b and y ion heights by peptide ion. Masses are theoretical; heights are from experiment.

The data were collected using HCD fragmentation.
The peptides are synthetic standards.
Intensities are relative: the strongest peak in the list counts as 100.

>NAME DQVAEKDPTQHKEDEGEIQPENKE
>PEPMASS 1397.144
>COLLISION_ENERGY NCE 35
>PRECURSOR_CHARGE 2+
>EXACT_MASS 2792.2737
# mass/charge;I;Annotation
244.093;22;b2
276.155;6;y2
343.161;20;b3
390.198;13;y3
414.198;12;b4
519.241;3;y4
543.241;8;b5
616.294;100;y5
671.336;5;b6
689.341;1;b12^2
744.352;6;y6
786.363;69;b7
857.436;6;y7
968.930;2;b17^2
984.463;1;b9
986.479;2;y8
1004.466;5;y17^2
1025.472;3;b18^2
1043.500;7;y9
1089.501;6;b19^2
1112.522;3;b10
1126.027;4;y19^2
1172.543;7;y10
1190.549;3;y20^2
1202.549;5;b21^2
1226.067;2;y21^2
1249.581;4;b11
1259.570;2;b22^2
1275.601;1;y22^2
1287.570;2;y11
1323.618;5;b23^2
1339.631;2;y23^2
1377.676;2;b12
1416.613;2;y12
1506.718;1;b13
1544.708;1;y13
$$$$

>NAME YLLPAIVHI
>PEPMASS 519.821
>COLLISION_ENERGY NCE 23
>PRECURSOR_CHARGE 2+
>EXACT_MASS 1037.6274
# mass/charge;I;Annotation
132.102;18;y1
277.155;77;b2
325.205;17;y6^2
381.747;21;y7^2
390.239;27;b3
649.403;100;y6
762.487;46;y7
$$$$

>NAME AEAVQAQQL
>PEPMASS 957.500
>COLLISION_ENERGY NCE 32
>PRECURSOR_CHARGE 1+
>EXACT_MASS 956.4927
# mass/charge;I;Annotation
132.102;3;y1
201.087;48;b2
260.160;19;y2
272.124;100;b3
371.193;52;b4
388.219;12;y3
459.256;4;y4
499.251;19;b5
570.288;28;b6
587.315;7;y5
698.347;8;b7
826.405;3;b8
$$$$

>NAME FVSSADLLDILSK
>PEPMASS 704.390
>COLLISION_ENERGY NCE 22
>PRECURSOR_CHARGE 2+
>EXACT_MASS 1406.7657
# mass/charge;I;Annotation
147.113;5;y1
234.145;11;y2
247.144;73;b2
334.176;13;b3
347.229;8;y3
421.208;3;b4
460.313;4;y4
492.245;6;b5
575.340;11;y5
581.322;14;y11^2
607.272;3;b6
630.856;6;y12^2
688.424;11;y6
720.356;3;b7
801.508;6;y7
833.440;5;b8
916.535;21;y8
987.572;12;y9
1074.604;13;y10
1161.636;100;y11
1174.635;4;b11
$$$$

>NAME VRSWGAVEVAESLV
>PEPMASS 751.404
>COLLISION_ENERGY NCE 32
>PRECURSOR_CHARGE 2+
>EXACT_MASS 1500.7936
# mass/charge;I;Annotation
118.086;4;y1
231.170;29;y2
318.202;5;y3
378.711;8;b7^2
443.233;45;b8^2
492.767;50;b9^2
528.285;21;b10^2
529.288;6;b4
592.807;9;b11^2
657.347;18;b6
756.415;34;b7
885.458;100;b8
984.526;67;b9
1055.563;45;b10
1184.606;37;b11
1271.638;43;b12
$$$$

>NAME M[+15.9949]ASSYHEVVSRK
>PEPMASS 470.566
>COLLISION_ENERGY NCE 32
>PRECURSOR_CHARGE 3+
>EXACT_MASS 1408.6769
# mass/charge;I;Annotation
147.113;21;y1
219.080;23;b2
245.161;4;y4^2
294.695;5;y5^2
303.214;4;y2
306.112;3;b3
347.137;4;b6^2
359.216;6;y6^2
390.246;40;y3
411.658;3;b7^2
427.746;68;y7^2
489.314;79;y4
509.277;22;y8^2
552.793;33;y9^2
556.207;5;b5
596.309;100;y10^2
631.828;56;y11^2
717.425;91;y6
854.484;19;y7
1017.548;2;y8
$$$$

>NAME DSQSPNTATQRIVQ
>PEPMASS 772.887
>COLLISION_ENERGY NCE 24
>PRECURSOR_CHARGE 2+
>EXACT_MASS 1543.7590
# mass/charge;I;Annotation
147.076;50;y1
203.066;6;b2
246.145;51;y2
331.125;24;b3
359.229;5;y3
418.157;87;b4
515.210;3;b5
515.330;21;y4
564.312;99;y10^2
593.776;29;b11^2
607.828;50;y11^2
629.253;5;b6
643.389;20;y5
650.318;53;b12^2
671.857;17;y12^2
699.852;78;b13^2
715.373;5;y13^2
730.300;9;b7
744.436;51;y6
801.337;17;b8
815.473;32;y7
902.385;4;b9
916.521;14;y8
1127.617;100;y10
1186.545;6;b11
1214.649;31;y11
1299.629;19;b12
1398.697;16;b13
$$$$

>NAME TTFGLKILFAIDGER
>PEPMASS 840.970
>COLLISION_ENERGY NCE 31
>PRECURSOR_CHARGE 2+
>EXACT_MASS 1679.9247
# mass/charge;I;Annotation
175.119;23;y1
203.103;14;b2
361.183;78;y3
407.193;36;b4
476.210;9;y4
520.277;12;b5
589.294;13;y5
648.372;9;b6
660.331;27;y6
666.388;12;y12^2
739.922;24;y13^2
761.456;27;b7
790.446;9;y14^2
807.400;62;y7
874.540;10;b8
920.484;100;y8
1033.568;94;y9
1092.645;4;b10
1161.663;61;y10
1274.747;9;y11
1320.756;8;b12
1331.768;19;y12
1478.837;10;y13
$$$$

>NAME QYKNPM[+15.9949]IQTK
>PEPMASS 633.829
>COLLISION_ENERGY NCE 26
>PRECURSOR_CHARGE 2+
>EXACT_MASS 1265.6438
# mass/charge;I;Annotation
147.113;20;y1
248.160;29;y2
292.129;6;b2
376.219;9;y3
488.268;34;y8^2
534.267;11;b4
560.776;6;b9^2
569.800;10;y9^2
733.391;100;y6
847.434;72;y7
975.529;35;y8
$$$$